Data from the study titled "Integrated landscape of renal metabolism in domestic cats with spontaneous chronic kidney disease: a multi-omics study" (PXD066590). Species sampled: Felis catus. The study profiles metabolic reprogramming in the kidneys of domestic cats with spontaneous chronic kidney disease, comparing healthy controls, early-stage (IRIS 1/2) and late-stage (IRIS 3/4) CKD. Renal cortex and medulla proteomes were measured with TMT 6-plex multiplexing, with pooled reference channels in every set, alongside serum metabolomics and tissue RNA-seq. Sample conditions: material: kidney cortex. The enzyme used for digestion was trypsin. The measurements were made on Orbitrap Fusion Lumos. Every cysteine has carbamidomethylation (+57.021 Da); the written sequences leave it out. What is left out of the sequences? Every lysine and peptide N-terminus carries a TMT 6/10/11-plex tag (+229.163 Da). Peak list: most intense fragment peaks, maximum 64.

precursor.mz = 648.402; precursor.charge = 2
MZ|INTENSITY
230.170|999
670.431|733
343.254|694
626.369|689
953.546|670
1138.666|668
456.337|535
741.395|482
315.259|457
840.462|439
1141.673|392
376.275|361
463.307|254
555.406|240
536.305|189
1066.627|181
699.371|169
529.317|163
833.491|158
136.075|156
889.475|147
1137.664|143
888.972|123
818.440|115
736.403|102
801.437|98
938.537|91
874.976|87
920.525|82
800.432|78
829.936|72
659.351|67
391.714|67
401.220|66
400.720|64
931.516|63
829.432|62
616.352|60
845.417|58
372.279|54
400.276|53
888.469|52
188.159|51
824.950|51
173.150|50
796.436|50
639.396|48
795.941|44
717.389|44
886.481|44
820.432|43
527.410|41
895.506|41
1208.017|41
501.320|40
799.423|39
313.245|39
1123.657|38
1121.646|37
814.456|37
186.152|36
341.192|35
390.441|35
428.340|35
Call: ILVDYSK (prob. 0.99)
Mods: only the fixed ones | Elemental formula: C55[13C]8H104N10[15N]2O16 | Bonds covered: 6 of 6 | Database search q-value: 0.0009 | Protein's organism: Felis catus | Observed mass: 1294.789 Da | Residues the ladder does not order: none
Interpreted peaks:
  376.275 y1
  463.307 y2
  626.369 y3
  741.395 y4
  840.462 y5
  953.546 y6
  343.254 b1
  456.337 b2
  555.406 b3
  670.431 b4
  833.491 b5
  920.525 b6
  315.259 a1
  428.340 a2
  527.410 a3
  639.396 p-H2O++
  136.075 imm(Y)
  230.170 tag ion